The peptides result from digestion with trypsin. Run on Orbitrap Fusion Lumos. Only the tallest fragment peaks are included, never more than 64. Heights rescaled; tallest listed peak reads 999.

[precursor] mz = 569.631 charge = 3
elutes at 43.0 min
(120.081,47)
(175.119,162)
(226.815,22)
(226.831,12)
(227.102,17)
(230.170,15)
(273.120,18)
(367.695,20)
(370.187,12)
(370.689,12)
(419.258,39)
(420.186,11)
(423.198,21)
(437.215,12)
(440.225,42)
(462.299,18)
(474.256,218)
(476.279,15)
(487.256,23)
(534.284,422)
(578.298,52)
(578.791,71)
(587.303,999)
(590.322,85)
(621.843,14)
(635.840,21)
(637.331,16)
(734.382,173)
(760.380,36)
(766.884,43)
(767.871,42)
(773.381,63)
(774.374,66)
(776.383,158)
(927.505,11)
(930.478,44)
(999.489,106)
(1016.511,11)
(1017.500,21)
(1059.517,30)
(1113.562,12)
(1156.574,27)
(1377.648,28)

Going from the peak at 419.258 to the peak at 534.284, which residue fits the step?
The difference is 115.026, which corresponds to aspartate (D), residue mass 115.027.

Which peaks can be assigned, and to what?
175.12 → y1
437.22 → y3
637.33 → y5
734.38 → y6
367.70 → y6^2+
474.26 → y8^2+
587.30 → y10^2+
419.26 → b1
534.28 → b2
760.38 → b4
487.26 → b6^2+
635.84 → b9^2+
766.88 → b11^2+
273.12 → y2-NH3
420.19 → y3-NH3
930.48 → y8-NH3
1059.52 → y9-NH3
1156.57 → y10-NH3
578.30 → y10-H2O^2+
578.79 → y10-NH3^2+
227.10 → int. PE
440.23 → int. PEGR
120.08 → imm F

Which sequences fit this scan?
(tmtpro)-NDPEGRPTVFDR, 99%

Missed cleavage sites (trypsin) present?
No missed cleavages.

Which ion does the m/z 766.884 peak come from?
The ion b11^2+ gives the peak at m/z 766.884; it corresponds to the first 11 residues (NDPEGRPTVFD), charge 2+.